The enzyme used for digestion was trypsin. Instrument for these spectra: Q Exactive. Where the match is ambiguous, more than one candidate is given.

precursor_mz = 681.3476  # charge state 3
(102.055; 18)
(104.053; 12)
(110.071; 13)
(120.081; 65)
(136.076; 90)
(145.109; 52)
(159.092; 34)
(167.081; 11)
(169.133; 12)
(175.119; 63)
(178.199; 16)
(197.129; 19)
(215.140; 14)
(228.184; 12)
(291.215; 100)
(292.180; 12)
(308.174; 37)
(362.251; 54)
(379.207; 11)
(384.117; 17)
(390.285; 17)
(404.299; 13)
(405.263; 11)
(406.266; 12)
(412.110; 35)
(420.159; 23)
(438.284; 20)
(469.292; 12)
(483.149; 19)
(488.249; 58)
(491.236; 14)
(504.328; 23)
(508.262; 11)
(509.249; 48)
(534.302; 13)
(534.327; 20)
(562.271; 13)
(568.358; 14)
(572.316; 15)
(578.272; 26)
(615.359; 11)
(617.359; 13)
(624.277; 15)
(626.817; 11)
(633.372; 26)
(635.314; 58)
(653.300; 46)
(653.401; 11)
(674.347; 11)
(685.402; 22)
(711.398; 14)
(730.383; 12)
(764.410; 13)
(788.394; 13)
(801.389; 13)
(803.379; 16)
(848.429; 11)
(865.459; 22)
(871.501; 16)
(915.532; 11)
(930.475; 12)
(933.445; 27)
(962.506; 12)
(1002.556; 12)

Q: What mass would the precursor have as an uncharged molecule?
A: 2041.021 Da, which is the difference m/z − 1.00728 multiplied by 3.

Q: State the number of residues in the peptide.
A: It contains 15 residues.

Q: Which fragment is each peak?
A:
  291.215 y1
  390.285 y2
  504.328 y3
  633.372 y4
  764.410 y5
  865.459 y6
  488.249 b3
  635.314 b4
  933.445 b7
  615.359 y4-H2O
  848.429 y6-NH3
  801.389 b6-H2O
  102.055 Imm-E
  104.053 Imm-M
  120.081 Imm-F
  145.109 intact tag

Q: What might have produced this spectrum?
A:
1. [iTRAQ4plex]-DLDFPSNLMTMENVK[iTRAQ4plex] - highly likely

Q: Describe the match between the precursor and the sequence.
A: The theoretical value, m/z 681.3441, yields a relative error of +5.2 ppm.